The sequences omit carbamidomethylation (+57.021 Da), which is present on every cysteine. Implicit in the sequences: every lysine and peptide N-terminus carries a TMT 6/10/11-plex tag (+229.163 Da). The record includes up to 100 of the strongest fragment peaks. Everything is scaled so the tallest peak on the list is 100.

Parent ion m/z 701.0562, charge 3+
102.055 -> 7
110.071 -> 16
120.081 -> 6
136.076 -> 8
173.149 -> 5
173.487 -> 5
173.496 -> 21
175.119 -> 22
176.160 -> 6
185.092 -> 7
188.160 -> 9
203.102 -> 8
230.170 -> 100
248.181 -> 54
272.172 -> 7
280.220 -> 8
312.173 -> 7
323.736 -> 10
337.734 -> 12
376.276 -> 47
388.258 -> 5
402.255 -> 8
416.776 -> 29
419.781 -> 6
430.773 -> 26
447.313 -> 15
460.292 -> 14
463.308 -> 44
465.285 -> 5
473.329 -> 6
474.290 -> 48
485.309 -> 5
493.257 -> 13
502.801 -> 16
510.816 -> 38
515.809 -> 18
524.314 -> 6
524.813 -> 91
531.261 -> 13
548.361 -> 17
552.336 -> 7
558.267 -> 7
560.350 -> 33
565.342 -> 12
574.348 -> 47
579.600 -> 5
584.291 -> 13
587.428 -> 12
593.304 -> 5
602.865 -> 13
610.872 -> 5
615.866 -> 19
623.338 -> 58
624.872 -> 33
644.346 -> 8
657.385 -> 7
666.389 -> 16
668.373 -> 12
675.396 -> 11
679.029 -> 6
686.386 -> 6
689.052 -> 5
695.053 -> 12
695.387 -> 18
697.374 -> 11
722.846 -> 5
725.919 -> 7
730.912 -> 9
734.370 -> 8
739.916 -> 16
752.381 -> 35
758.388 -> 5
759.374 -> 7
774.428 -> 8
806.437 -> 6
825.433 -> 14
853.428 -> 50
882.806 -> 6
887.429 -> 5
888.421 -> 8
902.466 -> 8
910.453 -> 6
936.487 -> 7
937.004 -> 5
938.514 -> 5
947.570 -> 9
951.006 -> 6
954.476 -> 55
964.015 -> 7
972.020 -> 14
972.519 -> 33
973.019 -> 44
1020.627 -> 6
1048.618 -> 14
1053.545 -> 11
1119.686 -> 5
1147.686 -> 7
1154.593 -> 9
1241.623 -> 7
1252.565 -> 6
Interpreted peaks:
y1+	376.276
y2+	463.308
y3+	623.338
y3++	312.173
y4+	752.381
y5+	853.428
y6+	954.476
y7+	1053.545
y8+	1154.593
y9+	1241.623
b1+	587.428
b2++	337.734
b3++	430.773
b4+	947.570
b4++	474.290
b5+	1048.618
b5++	524.813
b6+	1147.686
b6++	574.348
b7++	624.872
b8++	675.396
b9++	739.916
y4-H2O+	734.370
b4-H2O++	465.285
b5-H2O++	515.809
b6-H2O++	565.342
b7-H2O++	615.866
b8-H2O++	666.389
b9-H2O++	730.912
a5+	1020.627
a6+	1119.686
prec-H2O+++	695.053
prec-NH3+++	695.387
TT-H2O internal	185.092
TT internal	203.102
imm(E)	102.055
whole tag	230.170
Leading candidate: KSWSTVTTECSK 0.99
Modifications: only the fixed ones
Theoretical neutral mass: 2100.1494 Da
Mass error: -1.2 ppm
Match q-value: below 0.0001
Neutral mass: 2100.147 Da
Residues whose order the peaks leave open: none

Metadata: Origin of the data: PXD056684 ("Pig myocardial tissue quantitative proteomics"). Species sampled: Sus scrofa domesticus. Sample conditions: strain: Large White; material: myocardial tissue. Proteins were digested with trypsin. Fragment spectra were generated by HCD and measured on Orbitrap Fusion.